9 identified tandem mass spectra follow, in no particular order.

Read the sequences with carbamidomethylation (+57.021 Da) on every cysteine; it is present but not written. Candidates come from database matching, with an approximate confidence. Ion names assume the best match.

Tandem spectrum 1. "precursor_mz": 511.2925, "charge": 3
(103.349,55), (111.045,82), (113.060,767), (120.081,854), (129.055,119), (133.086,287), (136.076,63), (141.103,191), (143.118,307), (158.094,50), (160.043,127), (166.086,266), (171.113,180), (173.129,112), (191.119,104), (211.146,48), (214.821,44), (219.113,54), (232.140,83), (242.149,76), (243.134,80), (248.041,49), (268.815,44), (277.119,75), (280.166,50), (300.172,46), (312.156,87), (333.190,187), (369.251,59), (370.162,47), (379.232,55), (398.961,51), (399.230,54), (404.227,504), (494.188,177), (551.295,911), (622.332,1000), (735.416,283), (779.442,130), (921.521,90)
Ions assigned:
232.140 y2 +GR
333.190 y3 +T
404.227 y4 +A
551.295 y5 +F
622.332 y6 +A
735.416 y7 +L
921.521 y9 +SV
300.172 b2 +LW
158.094 y1-NH3
779.442 b7-H2O
191.119 internal AF-CO
211.146 internal PL
219.113 internal AF
120.081 imm(F)
Sequence: LWTPLSVLAFATGR [99%]

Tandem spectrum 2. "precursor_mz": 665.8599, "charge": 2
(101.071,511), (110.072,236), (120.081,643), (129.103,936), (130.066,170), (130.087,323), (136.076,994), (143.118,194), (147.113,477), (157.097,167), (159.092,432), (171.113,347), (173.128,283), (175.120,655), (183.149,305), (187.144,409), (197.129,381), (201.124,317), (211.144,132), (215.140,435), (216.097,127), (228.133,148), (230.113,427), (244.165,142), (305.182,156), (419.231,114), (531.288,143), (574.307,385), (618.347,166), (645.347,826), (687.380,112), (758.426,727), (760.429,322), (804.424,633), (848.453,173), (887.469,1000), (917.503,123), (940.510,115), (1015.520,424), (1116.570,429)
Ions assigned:
175.120 y1 +R
574.307 y4 +NVW
645.347 y5 +A
758.426 y6 +I
887.469 y7 +E
1015.520 y8 +Q
1116.570 y9 +T
215.140 b2 +LT
197.129 b2-H2O
187.144 a2
230.113 internal TQ
101.071 imm(Q)
159.092 imm(W)
Sequence: LTTQEIANVWR [99%]
Source protein: ubiquitinyl hydrolase 1 (Tb08.6H23.260, Q57U46)

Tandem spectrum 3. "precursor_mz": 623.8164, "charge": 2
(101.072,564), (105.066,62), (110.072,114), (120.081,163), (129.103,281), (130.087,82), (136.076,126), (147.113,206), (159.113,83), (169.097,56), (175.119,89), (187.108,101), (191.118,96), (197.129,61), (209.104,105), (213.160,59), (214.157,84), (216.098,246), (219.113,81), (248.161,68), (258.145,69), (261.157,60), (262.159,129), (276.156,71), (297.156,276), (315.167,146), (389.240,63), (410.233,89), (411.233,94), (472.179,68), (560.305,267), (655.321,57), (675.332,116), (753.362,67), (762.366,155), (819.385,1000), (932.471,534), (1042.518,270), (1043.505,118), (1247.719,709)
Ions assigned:
147.113 y1 +K
276.156 y2 +E
389.240 y3 +L
560.305 y5 +GN
675.332 y6 +D
762.366 y7 +S
819.385 y8 +G
932.471 y9 +L
187.108 b2 +VS
315.167 b3 +Q
129.103 y1-H2O
130.087 y1-NH3
258.145 y2-H2O
1042.518 y10-H2O
1043.505 y10-NH3
169.097 b2-H2O
297.156 b3-H2O
159.113 a2
216.098 internal SQ
101.072 imm(Q)
Sequence: VSQLGSDGNLEK [99%]
Source protein: GPI transamidase component Tta1 (Tb11.01.7400, Q381L0)

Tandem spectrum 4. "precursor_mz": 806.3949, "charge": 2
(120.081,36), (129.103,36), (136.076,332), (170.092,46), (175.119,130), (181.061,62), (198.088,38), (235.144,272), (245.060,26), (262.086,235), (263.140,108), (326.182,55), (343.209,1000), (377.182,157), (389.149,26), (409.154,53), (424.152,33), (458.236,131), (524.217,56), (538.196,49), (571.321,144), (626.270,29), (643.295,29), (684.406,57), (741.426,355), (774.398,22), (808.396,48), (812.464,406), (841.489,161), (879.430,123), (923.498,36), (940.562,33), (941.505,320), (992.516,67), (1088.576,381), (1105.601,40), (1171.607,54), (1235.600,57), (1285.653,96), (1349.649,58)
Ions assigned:
175.119 y1 +R
343.209 y3 +PA
458.236 y4 +D
571.321 y5 +I
684.406 y6 +I
741.426 y7 +G
812.464 y8 +A
941.505 y9 +E
1088.576 y10 +F
1235.600 y11 +M[Oxidation]
1349.649 y12 +N
263.140 b2 +YV
377.182 b3 +N
524.217 b4 +M[Oxidation]
326.182 y3-NH3
923.498 y9-H2O
1171.607 y11-CH4SO
1285.653 y12-CH4SO
235.144 a2
774.398 precursor-CH4SO^2
262.086 internal NM[Oxidation]
409.154 internal NM[Oxidation]F
424.152 internal M[Oxidation]FE
538.196 internal NM[Oxidation]FE
120.081 imm(F)
136.076 imm(Y)
Sequence: YVNM[Oxidation]FEAGIIDPAR [99%]
Source protein: Chaperonin HSP60, mitochondrial (HSP60, Q37683)

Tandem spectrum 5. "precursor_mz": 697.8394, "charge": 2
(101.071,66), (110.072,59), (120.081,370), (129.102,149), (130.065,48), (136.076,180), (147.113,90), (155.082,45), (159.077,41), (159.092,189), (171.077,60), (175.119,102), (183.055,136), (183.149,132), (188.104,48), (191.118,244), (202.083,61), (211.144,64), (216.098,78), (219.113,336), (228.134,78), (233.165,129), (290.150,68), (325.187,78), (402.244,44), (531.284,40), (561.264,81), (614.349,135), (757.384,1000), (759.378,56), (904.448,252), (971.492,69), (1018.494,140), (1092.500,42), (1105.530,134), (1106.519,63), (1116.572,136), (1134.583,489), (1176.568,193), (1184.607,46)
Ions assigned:
175.119 y1 +R
402.244 y3 +LN
531.284 y4 +E
757.384 y6 +PE
904.448 y7 +F
1018.494 y8 +N
1105.530 y9 +S
1176.568 y10 +A
219.113 b2 +AF
290.150 b3 +A
1106.519 b10
191.118 a2
159.077 internal AS
202.083 internal SN
228.134 internal LN
120.081 imm(F)
Sequence: AFASNFPEELNR [99%]
Source protein: Dipeptidyl-peptidase 8-like serine peptidase (Tb10.6k15.3800, Q38AR6)

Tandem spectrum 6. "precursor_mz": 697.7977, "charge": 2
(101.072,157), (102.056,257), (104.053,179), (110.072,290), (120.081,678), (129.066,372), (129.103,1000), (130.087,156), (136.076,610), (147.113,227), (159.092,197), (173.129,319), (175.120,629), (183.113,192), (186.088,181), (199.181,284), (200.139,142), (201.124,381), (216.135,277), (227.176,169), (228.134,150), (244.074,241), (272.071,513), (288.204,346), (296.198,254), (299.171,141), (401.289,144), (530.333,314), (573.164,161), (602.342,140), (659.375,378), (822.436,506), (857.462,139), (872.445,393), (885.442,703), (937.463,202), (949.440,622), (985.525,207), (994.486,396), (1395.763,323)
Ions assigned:
175.120 y1 +R
288.204 y2 +L
401.289 y3 +I
530.333 y4 +E
659.375 y5 +E
822.436 y6 +Y
937.463 y7 +D
994.486 y8 +G
272.071 b2 +[Gln->pyro-Glu]-QC
573.164 b5 +EGD
244.074 a2
101.072 imm(Q)
102.056 imm(E)
136.076 imm(Y)
Sequence: [Gln->pyro-Glu]-QCEGDYEEILR [99%]
Source protein: Eukaryotic translation initiation factor 5, putative (Tb10.70.4880, Q38BW8)

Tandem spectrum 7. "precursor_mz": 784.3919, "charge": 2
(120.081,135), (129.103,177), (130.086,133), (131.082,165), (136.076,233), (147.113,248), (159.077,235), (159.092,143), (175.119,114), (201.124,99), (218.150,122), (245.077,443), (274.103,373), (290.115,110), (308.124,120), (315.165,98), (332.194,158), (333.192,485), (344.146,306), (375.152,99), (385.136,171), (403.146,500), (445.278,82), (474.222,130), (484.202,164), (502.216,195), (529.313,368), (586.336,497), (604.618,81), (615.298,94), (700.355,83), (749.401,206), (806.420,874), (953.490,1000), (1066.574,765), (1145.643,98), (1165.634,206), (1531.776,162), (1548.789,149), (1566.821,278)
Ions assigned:
147.113 y1 +K
333.192 y2 +W
529.313 y4 +PV
586.336 y5 +G
749.401 y6 +Y
806.420 y7 +G
953.490 y8 +F
1066.574 y9 +L
1165.634 y10 +V
159.077 b2 +SA
274.103 b3 +D
403.146 b4 +E
502.216 b5 +V
615.298 b6 +L
129.103 y1-H2O
130.086 y1-NH3
385.136 b4-H2O
484.202 b5-H2O
131.082 a2
375.152 a4
474.222 a5
245.077 internal DE
344.146 internal DEV
120.081 imm(F)
136.076 imm(Y)
159.092 imm(W)
Sequence: SADEVLFGYGPVWK [99%]
Source protein: Uncharacterized protein (Tb09.160.1310, Q38FQ5)

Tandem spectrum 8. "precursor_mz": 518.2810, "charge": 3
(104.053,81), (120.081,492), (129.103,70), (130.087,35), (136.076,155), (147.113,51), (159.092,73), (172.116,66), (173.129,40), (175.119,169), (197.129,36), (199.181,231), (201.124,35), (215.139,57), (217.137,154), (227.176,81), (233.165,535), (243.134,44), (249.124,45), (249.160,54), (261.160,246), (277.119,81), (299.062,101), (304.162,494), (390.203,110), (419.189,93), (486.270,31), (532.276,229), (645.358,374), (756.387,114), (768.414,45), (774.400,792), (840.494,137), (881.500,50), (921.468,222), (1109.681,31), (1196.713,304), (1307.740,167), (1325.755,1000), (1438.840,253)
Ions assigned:
147.113 y1 +K
768.414 y6
881.500 y7 +L
129.103 y1-H2O
130.087 y1-NH3
217.137 a2
104.053 imm(M)
159.092 imm(W)
Sequence: MLEAQVLHANLWK [90%]
Source protein: DNA sliding clamp PCNA (Tb09.160.3710, Q38F34)

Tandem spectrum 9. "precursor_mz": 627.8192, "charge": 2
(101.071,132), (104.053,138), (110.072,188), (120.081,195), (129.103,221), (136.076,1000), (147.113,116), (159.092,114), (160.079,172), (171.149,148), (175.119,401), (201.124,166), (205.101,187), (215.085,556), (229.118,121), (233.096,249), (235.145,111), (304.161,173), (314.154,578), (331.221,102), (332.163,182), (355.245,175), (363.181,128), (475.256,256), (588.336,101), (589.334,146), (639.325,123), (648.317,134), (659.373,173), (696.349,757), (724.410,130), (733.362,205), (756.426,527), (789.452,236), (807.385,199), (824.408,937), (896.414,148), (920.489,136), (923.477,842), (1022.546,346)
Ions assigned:
175.119 y1 +R
363.181 y3 +GM
639.325 y5 +YI
696.349 y6 +G
824.408 y7 +Q
923.477 y8 +V
1022.546 y9 +V
233.096 b2 +MT
332.163 b3 +V
807.385 y7-NH3
215.085 b2-H2O
314.154 b3-H2O
205.101 a2
201.124 internal TV
101.071 imm(Q)
104.053 imm(M)
136.076 imm(Y)
Sequence: MTVVQGYIGMR [99%]

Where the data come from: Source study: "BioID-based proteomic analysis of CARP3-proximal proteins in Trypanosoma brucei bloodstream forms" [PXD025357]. Species of origin: Trypanosoma brucei. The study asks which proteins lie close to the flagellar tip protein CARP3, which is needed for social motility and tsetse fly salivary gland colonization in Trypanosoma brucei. Digestion of the proteins employed trypsin. For these measurements the instrument was Q Exactive. Peaks come from MaxQuant's processed lists, in which most multiply charged fragments are given as 1+.